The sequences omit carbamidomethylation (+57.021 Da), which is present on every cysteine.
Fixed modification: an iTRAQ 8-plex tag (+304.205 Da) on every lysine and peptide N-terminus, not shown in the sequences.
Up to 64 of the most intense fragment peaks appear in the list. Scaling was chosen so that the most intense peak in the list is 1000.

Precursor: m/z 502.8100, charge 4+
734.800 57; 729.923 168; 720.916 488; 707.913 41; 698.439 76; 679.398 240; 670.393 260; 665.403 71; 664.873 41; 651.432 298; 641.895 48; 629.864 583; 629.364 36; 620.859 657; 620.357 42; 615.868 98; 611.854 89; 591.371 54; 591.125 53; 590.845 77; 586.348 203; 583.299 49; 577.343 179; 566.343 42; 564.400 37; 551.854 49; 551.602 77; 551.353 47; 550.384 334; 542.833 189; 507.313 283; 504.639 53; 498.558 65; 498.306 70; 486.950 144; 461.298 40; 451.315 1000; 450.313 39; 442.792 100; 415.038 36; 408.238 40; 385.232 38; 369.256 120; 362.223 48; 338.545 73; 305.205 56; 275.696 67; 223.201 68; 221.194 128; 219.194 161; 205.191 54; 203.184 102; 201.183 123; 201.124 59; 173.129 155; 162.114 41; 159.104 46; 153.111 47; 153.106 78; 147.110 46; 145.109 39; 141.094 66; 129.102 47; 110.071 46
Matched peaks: y1 451.315 | b6-18^2+ 620.859 | b6^2+ 629.864 | b8-18^2+ 720.916 | y2 550.384 | y3 651.432 | b3^2+ 507.313 | b7-18^2+ 670.393 | b7^2+ 679.398 | b5^2+ 586.348 | b4^2+ 542.833 | b5-18^2+ 577.343 | b8^2+ 729.923 | VT-28 internal 173.129 | b1^2+ 369.256 | b2^2+ 442.792 | y7^2+ 498.306 | y2^2+ 275.696 | VT internal 201.124
Sequence: KFEASSVTVK (prob. 99%)
PTMs: only the fixed ones
Elemental formula: C70[13C]21H154N21[15N]3O25
Calculated mass: 2007.2133 Da
Mass error: -1.2 ppm
Cleavages seen: 9 of 9
Order taken from the database: none

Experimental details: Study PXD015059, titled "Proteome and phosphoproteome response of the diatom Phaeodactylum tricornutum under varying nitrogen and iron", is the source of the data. The material is from Phaeodactylum tricornutum. The sample: material: cells; fraction: fraction 1. The data come from LTQ Orbitrap Velos.